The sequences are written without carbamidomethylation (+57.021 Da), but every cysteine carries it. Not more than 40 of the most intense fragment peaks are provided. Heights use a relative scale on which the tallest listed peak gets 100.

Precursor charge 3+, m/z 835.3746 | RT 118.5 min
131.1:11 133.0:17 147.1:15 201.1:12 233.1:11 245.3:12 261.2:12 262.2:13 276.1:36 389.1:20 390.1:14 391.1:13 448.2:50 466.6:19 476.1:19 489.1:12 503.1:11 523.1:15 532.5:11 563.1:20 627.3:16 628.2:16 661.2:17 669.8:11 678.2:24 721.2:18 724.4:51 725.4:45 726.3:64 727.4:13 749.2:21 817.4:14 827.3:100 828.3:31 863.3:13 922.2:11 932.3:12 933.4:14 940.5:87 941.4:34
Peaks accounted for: a2 = 233.1, b2 = 261.2, y2 = 262.2, y3 = 391.1, y4 = 448.2, y5 = 563.1, b11^2+ = 669.8, b5 = 678.2, y12^2+ or a6 = 721.2, y6 or b12^2+ = 726.3, b6 = 749.2, y7 = 827.3, y7 13C = 828.3, b7 = 863.3, b8-18 = 932.3, y8 = 940.5, y8 13C = 941.4
Potential peptides:
1) M(+15.99)ICQEANSLCDLILTYDGESR	confident
Mods: oxidation on M1 | Calculated mass: 2503.1029 Da | Error: -0.4 ppm | Cleavages seen: 11 of 20 | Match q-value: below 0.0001 | From protein: Steroid 17-alpha-hydroxylase/17,20 lyase (Cyp17a1, P27786) | Observed mass: 2503.102 Da | Residues the ladder does not order: M1-I2, C3-E5, S8-D11, T15-Y16, S20-R21

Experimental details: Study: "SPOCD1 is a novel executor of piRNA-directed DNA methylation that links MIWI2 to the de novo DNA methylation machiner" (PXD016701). The sample originates from Mus musculus. Recorded for this sample: material: foetal testis; time: embryonic day 16.5; genotype: wild type; treatment: benzonase; extract: anti-HA immunoprecipitation. Protease used: trypsin. Precursors were fragmented using HCD; instrument: Orbitrap Fusion Lumos. Fragments were measured at unit resolution, so match them within 0.5 m/z.